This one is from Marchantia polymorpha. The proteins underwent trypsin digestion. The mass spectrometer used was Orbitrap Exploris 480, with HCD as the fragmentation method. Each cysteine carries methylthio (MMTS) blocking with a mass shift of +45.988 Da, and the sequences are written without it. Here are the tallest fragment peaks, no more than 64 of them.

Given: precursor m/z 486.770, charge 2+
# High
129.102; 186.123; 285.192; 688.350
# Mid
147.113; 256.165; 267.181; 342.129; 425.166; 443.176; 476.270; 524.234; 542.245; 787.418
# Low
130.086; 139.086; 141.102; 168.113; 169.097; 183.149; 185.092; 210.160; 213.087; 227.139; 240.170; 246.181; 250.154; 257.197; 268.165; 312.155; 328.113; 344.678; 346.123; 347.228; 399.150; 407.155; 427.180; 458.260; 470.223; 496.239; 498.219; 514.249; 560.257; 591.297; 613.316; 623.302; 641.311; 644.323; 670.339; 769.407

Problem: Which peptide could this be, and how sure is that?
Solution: GKVPDETVK
Confidence: near certain

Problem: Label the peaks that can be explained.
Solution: 147.113 (y1 +K), 246.181 (y2 +V), 347.228 (y3 +T), 476.270 (y4 +E), 591.297 (y5 +D), 688.350 (y6 +P), 344.678 (y6 2+), 787.418 (y7 +V), 458.260 (y8 2+ +K), 186.123 (b2 +GK), 285.192 (b3 +V), 129.102 (y1-H2O), 130.086 (y1-NH3), 670.339 (y6-H2O), 769.407 (y7-H2O), 168.113 (b2-H2O), 169.097 (b2-NH3), 267.181 (b3-H2O), 268.165 (b3-NH3), 257.197 (a3), 185.092 (internal PD-CO), 213.087 (internal PD), 312.155 (internal VPD), 328.113 (internal DET-H2O), 342.129 (internal PDE), 346.123 (internal DET), 443.176 (internal PDET), 542.245 (internal PDETV)

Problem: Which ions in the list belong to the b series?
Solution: b2 and b3.

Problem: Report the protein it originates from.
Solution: Tudor domain-containing protein (Mp_3g13850, A0AAF6B0I9), residues 1796 to 1804; the same sequence is also encoded elsewhere (other genes: 1).

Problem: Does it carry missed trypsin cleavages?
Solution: 1; cleavage was missed after K2.

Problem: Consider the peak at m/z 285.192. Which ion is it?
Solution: m/z: 285.192 | Ion: b3 | Description: the first 3 residues (GKV), charge 1+